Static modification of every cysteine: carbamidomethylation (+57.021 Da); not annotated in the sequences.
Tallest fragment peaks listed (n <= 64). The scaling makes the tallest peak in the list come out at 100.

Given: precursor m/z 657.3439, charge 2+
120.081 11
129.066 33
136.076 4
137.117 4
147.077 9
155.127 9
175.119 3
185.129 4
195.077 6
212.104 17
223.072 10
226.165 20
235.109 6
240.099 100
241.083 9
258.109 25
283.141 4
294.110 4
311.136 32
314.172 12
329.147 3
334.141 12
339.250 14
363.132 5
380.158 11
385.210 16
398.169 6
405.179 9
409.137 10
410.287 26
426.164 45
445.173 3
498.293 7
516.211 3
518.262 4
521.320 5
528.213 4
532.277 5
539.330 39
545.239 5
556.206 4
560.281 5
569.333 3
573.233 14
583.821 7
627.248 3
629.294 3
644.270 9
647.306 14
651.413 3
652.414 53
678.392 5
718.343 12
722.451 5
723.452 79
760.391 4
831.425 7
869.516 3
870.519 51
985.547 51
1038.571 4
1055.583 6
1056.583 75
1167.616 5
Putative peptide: EQADFALEALAK[+8.0142]
ID confidence: possible, 50%
Runners-up: EQADFAIEALAK[+8.0142] (possible, 50%)
Neutral mass: 1312.673 Da
Peak labels (top candidate): 120.081: immonium F, 137.117: y1-H2O, 155.127: y1, 185.129: internal-AL, 226.165: y2, 240.099: b2-H2O, 241.083: b2-NH3, 258.109: b2, 311.136: b3-H2O, 314.172: internal-ALE, 329.147: b3, 334.141: internal-ADF, 339.250: y3, 385.210: internal-ALEA, 405.179: internal-ADFA, 410.287: y4, 426.164: b4-H2O, 521.320: y5-H2O, 539.330: y5, 573.233: b5-H2O, 583.821: y11-H2O++, 644.270: b6-H2O, 652.414: y6, 723.452: y7, 870.519: y8, 985.547: y9, 1038.571: y10-H2O, 1056.583: y10, 1167.616: y11-NH3

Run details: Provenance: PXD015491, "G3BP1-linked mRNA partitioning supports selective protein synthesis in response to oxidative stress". Material from Homo sapiens was analysed. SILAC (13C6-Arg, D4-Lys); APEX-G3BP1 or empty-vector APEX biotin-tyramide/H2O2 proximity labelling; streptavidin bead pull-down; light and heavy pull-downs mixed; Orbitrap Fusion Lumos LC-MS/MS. Digestion enzyme: trypsin. Run on Orbitrap Fusion Lumos, fragmented with HCD.